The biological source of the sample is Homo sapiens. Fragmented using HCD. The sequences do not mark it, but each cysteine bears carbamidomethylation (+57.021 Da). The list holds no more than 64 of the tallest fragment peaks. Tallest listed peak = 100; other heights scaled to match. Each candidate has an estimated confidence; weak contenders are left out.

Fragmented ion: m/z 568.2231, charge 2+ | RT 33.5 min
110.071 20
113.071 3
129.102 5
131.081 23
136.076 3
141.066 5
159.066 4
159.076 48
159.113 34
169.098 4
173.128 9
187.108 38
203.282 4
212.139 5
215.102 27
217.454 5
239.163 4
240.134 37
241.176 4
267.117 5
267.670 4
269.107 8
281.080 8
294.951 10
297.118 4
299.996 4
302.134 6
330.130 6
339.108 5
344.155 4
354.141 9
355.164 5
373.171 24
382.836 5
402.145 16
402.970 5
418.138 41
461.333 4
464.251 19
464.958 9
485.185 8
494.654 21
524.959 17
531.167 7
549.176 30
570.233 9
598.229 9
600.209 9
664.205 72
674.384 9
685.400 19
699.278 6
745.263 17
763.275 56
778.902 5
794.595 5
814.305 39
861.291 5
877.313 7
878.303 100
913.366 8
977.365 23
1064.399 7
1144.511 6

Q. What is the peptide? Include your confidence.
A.
#1 ASVDVDMHM[Oxidation]D, probability 95%

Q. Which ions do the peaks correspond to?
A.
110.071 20 imm. H
113.071 3 ?
129.102 5 ?
131.081 23 a2
136.076 3 ?
141.066 5 b2-H2O
159.066 4 ?
159.076 48 b2
159.113 34 internal SV-CO
169.098 4 internal SV-H2O
173.128 9 ?
187.108 38 internal SV
203.282 4 ?
212.139 5 ?
215.102 27 internal VD
217.454 5 ?
239.163 4 ?
240.134 37 b3-H2O
241.176 4 ?
267.117 5 ?
267.670 4 ?
269.107 8 internal MH
281.080 8 y2
294.951 10 ?
297.118 4 ?
299.996 4 ?
302.134 6 internal SVD
330.130 6 internal DVD
339.108 5 ?
344.155 4 ?
354.141 9 y3-CH4SO
355.164 5 b4-H2O
373.171 24 b4
382.836 5 ?
402.145 16 ?
402.970 5 ?
418.138 41 y3
461.333 4 ?
464.251 19 ?
464.958 9 ?
485.185 8 ?
494.654 21 ?
524.959 17 ?
531.167 7 y4-H2O
549.176 30 y4
570.233 9 ?
598.229 9 ?
600.209 9 y5-CH4SO
664.205 72 y5
674.384 9 ?
685.400 19 ?
699.278 6 y6-CH4SO
745.263 17 y6-H2O
763.275 56 y6
778.902 5 ?
794.595 5 ?
814.305 39 y7-CH4SO
861.291 5 ?
877.313 7 ?
878.303 100 y7
913.366 8 y8-CH4SO
977.365 23 y8
1064.399 7 y9
1144.511 6 ?

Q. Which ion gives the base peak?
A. The ion y7 accounts for m/z 878.303: the last 7 residues (DVDMHMD), charge 1+.

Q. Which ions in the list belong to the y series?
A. y2, y3, y4, y5, y6, y7, y8 and y9.